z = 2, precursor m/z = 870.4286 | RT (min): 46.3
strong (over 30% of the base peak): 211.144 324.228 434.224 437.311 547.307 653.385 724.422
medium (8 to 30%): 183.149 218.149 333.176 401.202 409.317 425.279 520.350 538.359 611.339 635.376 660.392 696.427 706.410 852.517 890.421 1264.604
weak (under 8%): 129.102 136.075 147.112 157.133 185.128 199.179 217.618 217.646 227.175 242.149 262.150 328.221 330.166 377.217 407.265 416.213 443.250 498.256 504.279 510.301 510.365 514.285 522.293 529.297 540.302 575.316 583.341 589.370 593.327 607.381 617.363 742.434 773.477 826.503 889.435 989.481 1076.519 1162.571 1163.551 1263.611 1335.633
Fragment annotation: 262.15 -> y2 +SR, 504.28 -> y4 +LE, 575.32 -> y5 +A, 890.42 -> y8 +GQ(deam)E, 989.48 -> y9 +V, 1076.52 -> y10 +S, 1163.55 -> y11 +S, 1264.60 -> y12 +T, 1335.63 -> y13 +A, 185.13 -> b2 +AL, 242.15 -> b3 +G, 889.44 -> b10-18, 157.13 -> a2, 136.08 -> imm. Y
Leading candidate: ALGYATSSVGQ(deam)EALESR
Est. probability: 85%
Alternative assignments: none
Modifications: deamidation on Q11 | Formula: C73H118N20O29 | Calculated monoisotopic mass: 1738.8374 Da | Precursor mass error: +3.0 ppm | Bonds covered: 11 of 16 | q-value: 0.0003 | Neutral mass: 1738.843 Da

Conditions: Taxonomy: Maribacter sp. MAR_2009_72. Digestion of the proteins employed trypsin. Instrument: Q Exactive HF, HCD.